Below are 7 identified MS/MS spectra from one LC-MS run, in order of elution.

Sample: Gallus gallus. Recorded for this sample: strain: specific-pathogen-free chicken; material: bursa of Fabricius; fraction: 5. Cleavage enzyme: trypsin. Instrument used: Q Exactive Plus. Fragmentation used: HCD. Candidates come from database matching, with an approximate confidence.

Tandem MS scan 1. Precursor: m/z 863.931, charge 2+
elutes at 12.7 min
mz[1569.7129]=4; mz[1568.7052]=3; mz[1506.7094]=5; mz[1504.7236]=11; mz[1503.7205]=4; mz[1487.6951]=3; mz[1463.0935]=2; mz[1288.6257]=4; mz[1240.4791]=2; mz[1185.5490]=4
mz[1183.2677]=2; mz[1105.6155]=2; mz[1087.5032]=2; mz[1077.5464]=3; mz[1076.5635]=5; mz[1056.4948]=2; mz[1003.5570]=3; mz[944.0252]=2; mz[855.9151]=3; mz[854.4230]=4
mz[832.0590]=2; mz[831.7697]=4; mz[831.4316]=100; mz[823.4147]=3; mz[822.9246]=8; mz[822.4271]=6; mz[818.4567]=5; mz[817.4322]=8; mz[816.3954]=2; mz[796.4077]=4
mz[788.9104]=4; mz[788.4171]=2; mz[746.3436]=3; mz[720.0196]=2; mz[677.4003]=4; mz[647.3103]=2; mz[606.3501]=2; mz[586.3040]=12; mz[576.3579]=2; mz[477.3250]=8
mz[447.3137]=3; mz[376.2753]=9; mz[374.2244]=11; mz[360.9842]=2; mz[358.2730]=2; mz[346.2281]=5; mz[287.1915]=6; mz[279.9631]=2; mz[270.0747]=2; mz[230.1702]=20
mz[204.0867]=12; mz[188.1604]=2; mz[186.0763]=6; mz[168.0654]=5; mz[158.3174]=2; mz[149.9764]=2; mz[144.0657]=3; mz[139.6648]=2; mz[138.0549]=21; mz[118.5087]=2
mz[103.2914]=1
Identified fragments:
* 376.2753 = y(1)
* 477.3250 = y(2)
* 677.4003 = y(4)
* 287.1915 = b(1)
* 374.2244 = b(2)
* 586.3040 = b(4)
* 746.3436 = b(5)
* 1076.5635 = y(8)-CH4SO
* 1056.4948 = b(9)-CH4SO
* 1185.5490 = b(10)-CH4SO
* 346.2281 = a(2)
* 831.4316 = p-CH4SO²⁺
* 854.4230 = p-H2O²⁺
* 230.1702 = whole tag
Ranking:
1) [TMT6plex]-GSPDC[Carbamidomethyl]VGM[Oxidation]AETK[TMT6plex] with an M+1 precursor 0.99

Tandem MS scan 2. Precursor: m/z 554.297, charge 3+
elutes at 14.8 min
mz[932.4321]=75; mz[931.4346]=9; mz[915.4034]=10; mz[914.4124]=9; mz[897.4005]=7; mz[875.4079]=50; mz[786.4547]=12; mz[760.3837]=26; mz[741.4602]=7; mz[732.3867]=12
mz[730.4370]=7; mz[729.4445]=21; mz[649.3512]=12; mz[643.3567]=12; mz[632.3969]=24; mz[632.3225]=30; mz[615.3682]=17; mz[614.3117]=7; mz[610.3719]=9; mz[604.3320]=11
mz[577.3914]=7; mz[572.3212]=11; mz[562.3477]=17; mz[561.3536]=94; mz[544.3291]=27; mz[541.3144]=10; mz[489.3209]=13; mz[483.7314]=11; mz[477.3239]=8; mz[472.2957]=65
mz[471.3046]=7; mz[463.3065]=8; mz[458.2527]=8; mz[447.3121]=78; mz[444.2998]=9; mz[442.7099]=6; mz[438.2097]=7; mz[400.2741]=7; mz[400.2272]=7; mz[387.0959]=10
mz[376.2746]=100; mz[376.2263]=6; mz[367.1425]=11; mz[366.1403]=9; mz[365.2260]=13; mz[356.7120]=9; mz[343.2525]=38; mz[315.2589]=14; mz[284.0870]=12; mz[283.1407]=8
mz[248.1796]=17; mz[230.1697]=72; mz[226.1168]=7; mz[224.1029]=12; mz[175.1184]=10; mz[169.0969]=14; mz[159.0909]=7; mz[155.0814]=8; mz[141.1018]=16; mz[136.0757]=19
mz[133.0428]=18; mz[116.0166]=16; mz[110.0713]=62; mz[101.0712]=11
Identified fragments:
* 376.2746 = y(1)
* 447.3121 = y(2)
* 561.3536 = y(3)
* 632.3969 = y(4)
* 729.4445 = y(5)
* 365.2260 = y(5)²⁺
* 343.2525 = b(1)
* 472.2957 = b(2)
* 632.3225 = b(3)
* 760.3837 = b(4)
* 875.4079 = b(5)
* 932.4321 = b(6)
* 544.3291 = y(3)-NH3
* 615.3682 = y(4)-NH3
* 356.7120 = y(5)-NH3²⁺
* 614.3117 = b(3)-H2O
* 914.4124 = b(6)-H2O
* 915.4034 = b(6)-NH3
* 315.2589 = a(1)
* 444.2998 = a(2)
* 604.3320 = a(3)
* 732.3867 = a(4)
* 141.1018 = internal PA-CO
* 155.0814 = internal GP
* 169.0969 = internal PA
* 226.1168 = internal GPA
* 283.1407 = internal PAN
* 101.0712 = imm Q
* 133.0428 = imm C(cam)
* 230.1697 = whole tag
Ranking:
1) [TMT6plex]-LEC[Carbamidomethyl]QN[Deamidated]GPANAK[TMT6plex] 0.90

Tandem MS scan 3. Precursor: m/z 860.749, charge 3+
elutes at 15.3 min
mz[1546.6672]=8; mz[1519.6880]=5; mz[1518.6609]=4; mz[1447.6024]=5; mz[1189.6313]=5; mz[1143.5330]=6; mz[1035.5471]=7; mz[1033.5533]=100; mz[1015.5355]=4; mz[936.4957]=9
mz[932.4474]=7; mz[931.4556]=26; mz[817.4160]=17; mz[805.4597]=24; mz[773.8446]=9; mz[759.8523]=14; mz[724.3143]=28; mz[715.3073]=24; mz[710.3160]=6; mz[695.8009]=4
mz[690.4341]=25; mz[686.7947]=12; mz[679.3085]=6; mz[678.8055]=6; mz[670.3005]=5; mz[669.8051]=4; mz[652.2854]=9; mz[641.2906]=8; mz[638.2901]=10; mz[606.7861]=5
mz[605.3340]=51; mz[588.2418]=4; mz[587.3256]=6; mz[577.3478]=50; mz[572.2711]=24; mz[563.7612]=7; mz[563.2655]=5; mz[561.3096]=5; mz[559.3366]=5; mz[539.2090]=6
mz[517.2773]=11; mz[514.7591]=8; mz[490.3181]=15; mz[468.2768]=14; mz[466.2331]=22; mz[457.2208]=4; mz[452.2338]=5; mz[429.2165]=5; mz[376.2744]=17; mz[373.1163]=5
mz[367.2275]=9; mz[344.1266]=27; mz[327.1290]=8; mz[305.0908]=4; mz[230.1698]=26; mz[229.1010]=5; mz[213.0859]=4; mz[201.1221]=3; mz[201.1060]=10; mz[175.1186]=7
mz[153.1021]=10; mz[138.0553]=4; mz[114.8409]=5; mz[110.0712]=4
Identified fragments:
* 376.2744 = y(1)
* 490.3181 = y(2)
* 577.3478 = y(3)
* 690.4341 = y(4)
* 805.4597 = y(5)
* 936.4957 = y(6)
* 1033.5533 = y(7)
* 517.2773 = y(7)²⁺
* 1189.6313 = y(9)
* 367.2275 = b(1)
* 468.2768 = b(2)
* 605.3340 = b(3)
* 817.4160 = b(5)
* 931.4556 = b(6)
* 466.2331 = b(6)²⁺
* 514.7591 = b(7)²⁺
* 1143.5330 = b(8)
* 572.2711 = b(8)²⁺
* 652.2854 = b(9)²⁺
* 695.8009 = b(10)²⁺
* 1447.6024 = b(11)
* 724.3143 = b(11)²⁺
* 1546.6672 = b(12)
* 773.8446 = b(12)²⁺
* 559.3366 = y(3)-H2O
* 1015.5355 = y(7)-H2O
* 587.3256 = b(3)-H2O
* 457.2208 = b(6)-H2O²⁺
* 563.2655 = b(8)-H2O²⁺
* 563.7612 = b(8)-NH3²⁺
* 686.7947 = b(10)-H2O²⁺
* 715.3073 = b(11)-H2O²⁺
* 201.1060 = internal PM-CO
* 201.1221 = internal IS
* 213.0859 = internal PD
* 229.1010 = internal PM
* 305.0908 = internal C[Carbamidomethyl]SG
* 327.1290 = internal PDN
* 344.1266 = internal PMD
* 373.1163 = internal PDC[Carbamidomethyl]
* 539.2090 = internal PDNPD
* 110.0712 = imm H
* 230.1698 = whole tag
Ranking:
1) [TMT6plex]-HTHPDNPDC[Carbamidomethyl]SGVPMDISNK[TMT6plex] with an M+1 precursor 0.99

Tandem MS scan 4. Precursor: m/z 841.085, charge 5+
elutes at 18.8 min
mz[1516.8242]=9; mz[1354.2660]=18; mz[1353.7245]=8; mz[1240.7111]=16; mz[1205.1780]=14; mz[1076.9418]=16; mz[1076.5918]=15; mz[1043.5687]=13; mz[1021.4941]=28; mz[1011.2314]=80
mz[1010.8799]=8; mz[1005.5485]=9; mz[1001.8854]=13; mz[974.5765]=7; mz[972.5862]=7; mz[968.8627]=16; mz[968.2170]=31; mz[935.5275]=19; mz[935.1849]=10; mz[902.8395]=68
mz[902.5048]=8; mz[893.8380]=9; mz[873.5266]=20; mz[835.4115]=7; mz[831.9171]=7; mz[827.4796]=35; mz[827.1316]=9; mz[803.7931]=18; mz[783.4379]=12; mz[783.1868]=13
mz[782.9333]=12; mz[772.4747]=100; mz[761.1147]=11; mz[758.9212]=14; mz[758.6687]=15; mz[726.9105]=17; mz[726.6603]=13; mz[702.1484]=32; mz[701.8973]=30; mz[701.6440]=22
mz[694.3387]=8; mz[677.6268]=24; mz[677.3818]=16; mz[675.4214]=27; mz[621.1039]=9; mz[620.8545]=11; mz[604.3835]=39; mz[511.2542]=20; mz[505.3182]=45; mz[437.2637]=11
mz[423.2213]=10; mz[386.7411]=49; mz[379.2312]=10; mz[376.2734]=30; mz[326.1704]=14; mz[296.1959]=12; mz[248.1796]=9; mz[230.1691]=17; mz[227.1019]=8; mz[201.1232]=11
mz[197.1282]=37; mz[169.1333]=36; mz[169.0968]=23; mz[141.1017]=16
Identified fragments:
* 376.2734 = y(1)
* 505.3182 = y(2)
* 604.3835 = y(3)
* 675.4214 = y(4)
* 772.4747 = y(5)
* 386.7411 = y(5)²⁺
* 873.5266 = y(6)
* 437.2637 = y(6)²⁺
* 972.5862 = y(7)
* 1205.1780 = b(12)²⁺
* 803.7931 = b(12)³⁺
* 1240.7111 = b(13)²⁺
* 827.4796 = b(13)³⁺
* 902.8395 = b(15)³⁺
* 935.1849 = b(16)³⁺
* 968.2170 = b(17)³⁺
* 1011.2314 = b(18)³⁺
* 1043.5687 = b(19)³⁺
* 1076.5918 = b(20)³⁺
* 141.1017 = internal AP-CO
* 169.0968 = internal AP
* 169.1333 = internal PV-CO
* 197.1282 = internal PV
* 201.1232 = internal VT
* 227.1019 = internal PE
* 296.1959 = internal PVV
* 326.1704 = internal EPV
* 423.2213 = internal PEPV
* 230.1691 = whole tag
* 935.5275 = b(16)³⁺ M+1
Ranking:
1) [TMT6plex]-EK[TMT6plex]EK[TMT6plex]EEEK[TMT6plex]PVHEAPEPVEPVVTPAVEK[TMT6plex] with an M+2 precursor 0.99

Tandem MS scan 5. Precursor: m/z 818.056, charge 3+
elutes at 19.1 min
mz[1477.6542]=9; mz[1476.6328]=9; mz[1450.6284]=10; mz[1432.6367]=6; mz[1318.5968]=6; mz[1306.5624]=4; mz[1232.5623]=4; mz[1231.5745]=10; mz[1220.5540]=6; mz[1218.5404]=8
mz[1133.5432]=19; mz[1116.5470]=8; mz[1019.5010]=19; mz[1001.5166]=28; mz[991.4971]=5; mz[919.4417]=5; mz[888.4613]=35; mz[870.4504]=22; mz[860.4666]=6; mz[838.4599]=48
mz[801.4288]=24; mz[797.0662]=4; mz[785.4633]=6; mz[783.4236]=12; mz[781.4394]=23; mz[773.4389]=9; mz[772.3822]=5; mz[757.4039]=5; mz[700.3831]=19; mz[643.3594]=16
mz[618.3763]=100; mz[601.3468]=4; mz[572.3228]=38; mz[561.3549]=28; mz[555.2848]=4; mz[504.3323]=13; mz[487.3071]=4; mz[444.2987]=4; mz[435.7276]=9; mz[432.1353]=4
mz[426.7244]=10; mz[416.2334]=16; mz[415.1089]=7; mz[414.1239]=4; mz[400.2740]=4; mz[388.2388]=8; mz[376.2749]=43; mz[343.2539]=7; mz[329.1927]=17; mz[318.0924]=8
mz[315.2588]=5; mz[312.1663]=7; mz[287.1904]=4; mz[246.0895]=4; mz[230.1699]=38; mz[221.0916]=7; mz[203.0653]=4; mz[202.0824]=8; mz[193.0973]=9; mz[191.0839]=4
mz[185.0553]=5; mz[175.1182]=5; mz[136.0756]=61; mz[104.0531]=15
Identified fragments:
* 376.2749 = y(1)
* 504.3323 = y(2)
* 561.3549 = y(3)
* 618.3763 = y(4)
* 781.4394 = y(5)
* 838.4599 = y(6)
* 1001.5166 = y(7)
* 1116.5470 = y(8)
* 1231.5745 = y(9)
* 1318.5968 = y(10)
* 343.2539 = b(1)
* 400.2740 = b(2)
* 572.3228 = b(4)
* 643.3594 = b(5)
* 700.3831 = b(6)
* 801.4288 = b(7)
* 888.4613 = b(8)
* 1019.5010 = b(9)
* 1133.5432 = b(10)
* 1450.6284 = b(13)
* 487.3071 = y(2)-NH3
* 601.3468 = y(4)-NH3
* 783.4236 = b(7)-H2O
* 870.4504 = b(8)-H2O
* 315.2588 = a(1)
* 773.4389 = a(7)
* 860.4666 = a(8)
* 185.0553 = internal SN[Deamidated]-H2O
* 193.0973 = internal YG-CO
* 202.0824 = internal NS
* 203.0653 = internal SN[Deamidated]
* 221.0916 = internal YG
* 246.0895 = internal MN
* 318.0924 = internal SN[Deamidated]D
* 432.1353 = internal NSN[Deamidated]D
* 104.0531 = imm M
* 136.0756 = imm Y
* 230.1699 = whole tag
Ranking:
1) [TMT6plex]-IGGDAGTSMNSN[Deamidated]DYGYGGQK[TMT6plex] with an M+1 precursor 0.90

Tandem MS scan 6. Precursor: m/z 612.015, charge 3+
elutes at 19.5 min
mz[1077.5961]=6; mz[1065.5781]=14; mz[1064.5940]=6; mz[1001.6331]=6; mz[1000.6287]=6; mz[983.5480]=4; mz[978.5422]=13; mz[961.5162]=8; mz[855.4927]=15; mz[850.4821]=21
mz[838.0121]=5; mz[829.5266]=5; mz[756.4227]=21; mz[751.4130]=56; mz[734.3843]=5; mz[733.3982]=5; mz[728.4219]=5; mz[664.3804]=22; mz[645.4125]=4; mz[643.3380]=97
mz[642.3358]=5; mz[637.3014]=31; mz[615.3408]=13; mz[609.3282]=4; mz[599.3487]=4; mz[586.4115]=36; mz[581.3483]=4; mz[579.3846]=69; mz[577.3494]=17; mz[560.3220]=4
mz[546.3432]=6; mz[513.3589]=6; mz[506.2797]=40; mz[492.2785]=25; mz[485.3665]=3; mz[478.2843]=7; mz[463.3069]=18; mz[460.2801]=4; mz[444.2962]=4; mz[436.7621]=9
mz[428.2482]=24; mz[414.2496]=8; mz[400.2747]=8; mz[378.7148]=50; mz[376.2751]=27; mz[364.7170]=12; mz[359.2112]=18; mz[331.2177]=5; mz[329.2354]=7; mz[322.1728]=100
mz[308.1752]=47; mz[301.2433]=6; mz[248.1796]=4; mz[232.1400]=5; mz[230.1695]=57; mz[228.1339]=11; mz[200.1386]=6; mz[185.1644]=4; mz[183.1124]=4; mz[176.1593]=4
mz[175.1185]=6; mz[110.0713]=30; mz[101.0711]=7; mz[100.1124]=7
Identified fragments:
* 376.2751 = y(1)
* 463.3069 = y(2)
* 577.3494 = y(3)
* 664.3804 = y(4)
* 751.4130 = y(5)
* 850.4821 = y(6)
* 978.5422 = y(7)
* 359.2112 = b(1)
* 506.2797 = b(2)
* 643.3380 = b(3)
* 322.1728 = b(3)²⁺
* 756.4227 = b(4)
* 378.7148 = b(4)²⁺
* 855.4927 = b(5)
* 428.2482 = b(5)²⁺
* 983.5480 = b(6)
* 492.2785 = b(6)²⁺
* 560.3220 = y(3)-NH3
* 733.3982 = y(5)-H2O
* 734.3843 = y(5)-NH3
* 961.5162 = y(7)-NH3
* 331.2177 = a(1)
* 478.2843 = a(2)
* 615.3408 = a(3)
* 200.1386 = internal VQ-CO
* 228.1339 = internal VQ
* 101.0711 = imm Q
* 110.0713 = imm H
* 230.1695 = whole tag
Ranking:
1) [TMT6plex]-EFHIVQVSSNSK[TMT6plex] with an M+1 precursor 0.99

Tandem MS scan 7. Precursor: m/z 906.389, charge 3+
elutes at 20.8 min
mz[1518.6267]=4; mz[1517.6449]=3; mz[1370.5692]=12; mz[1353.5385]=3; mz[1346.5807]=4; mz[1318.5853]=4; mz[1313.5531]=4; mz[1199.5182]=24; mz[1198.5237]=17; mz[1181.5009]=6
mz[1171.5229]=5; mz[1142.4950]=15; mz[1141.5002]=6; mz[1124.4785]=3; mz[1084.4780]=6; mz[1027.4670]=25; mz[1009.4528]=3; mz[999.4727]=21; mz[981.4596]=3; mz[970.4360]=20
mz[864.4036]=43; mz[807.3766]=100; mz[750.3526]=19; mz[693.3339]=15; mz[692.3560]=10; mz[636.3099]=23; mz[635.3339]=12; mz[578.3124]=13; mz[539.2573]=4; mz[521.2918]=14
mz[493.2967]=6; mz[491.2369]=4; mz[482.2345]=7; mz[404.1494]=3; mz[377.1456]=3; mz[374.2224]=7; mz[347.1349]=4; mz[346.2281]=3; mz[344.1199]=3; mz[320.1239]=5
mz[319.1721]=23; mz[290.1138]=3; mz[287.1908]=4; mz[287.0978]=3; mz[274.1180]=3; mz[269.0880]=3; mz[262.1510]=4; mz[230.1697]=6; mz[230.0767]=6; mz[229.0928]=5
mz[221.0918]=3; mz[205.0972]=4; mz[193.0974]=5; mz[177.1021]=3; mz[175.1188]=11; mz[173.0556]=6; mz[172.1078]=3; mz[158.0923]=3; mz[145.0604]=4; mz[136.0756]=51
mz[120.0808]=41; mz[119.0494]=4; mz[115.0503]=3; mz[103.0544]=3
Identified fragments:
* 175.1188 = y(1)
* 262.1510 = y(2)
* 319.1721 = y(3)
* 482.2345 = y(4)
* 539.2573 = y(5)
* 636.3099 = y(6)
* 693.3339 = y(7)
* 750.3526 = y(8)
* 970.4360 = y(10)
* 1084.4780 = y(11)
* 1141.5002 = y(12)
* 1198.5237 = y(13)
* 1313.5531 = y(14)
* 1370.5692 = y(15)
* 1517.6449 = y(16)
* 287.1908 = b(1)
* 374.2224 = b(2)
* 521.2918 = b(3)
* 578.3124 = b(4)
* 635.3339 = b(5)
* 692.3560 = b(6)
* 807.3766 = b(7)
* 864.4036 = b(8)
* 1027.4670 = b(9)
* 1142.4950 = b(10)
* 1199.5182 = b(11)
* 1346.5807 = b(12)
* 1518.6267 = b(14)
* 158.0923 = y(1)-NH3
* 1353.5385 = y(15)-NH3
* 1009.4528 = b(9)-H2O
* 1124.4785 = b(10)-H2O
* 1181.5009 = b(11)-H2O
* 346.2281 = a(2)
* 493.2967 = a(3)
* 999.4727 = a(9)
* 1171.5229 = a(11)
* 1318.5853 = a(12)
* 115.0503 = internal GG
* 145.0604 = internal GS
* 173.0556 = internal GD
* 177.1021 = internal FG-CO
* 193.0974 = internal GY-CO
* 205.0972 = internal FG
* 221.0918 = internal GY
* 229.0928 = internal GGN
* 230.0767 = internal GGD
* 287.0978 = internal GGGD
* 320.1239 = internal N[Deamidated]GF
* 344.1199 = internal DGGN
* 377.1456 = internal N[Deamidated]GFG
* 120.0808 = imm F
* 136.0756 = imm Y
* 230.1697 = whole tag
Ranking:
1) [TMT6plex]-GSFGGGDGYN[Deamidated]GFGDGGNYGGGPGYGSR with an M+1 precursor 0.90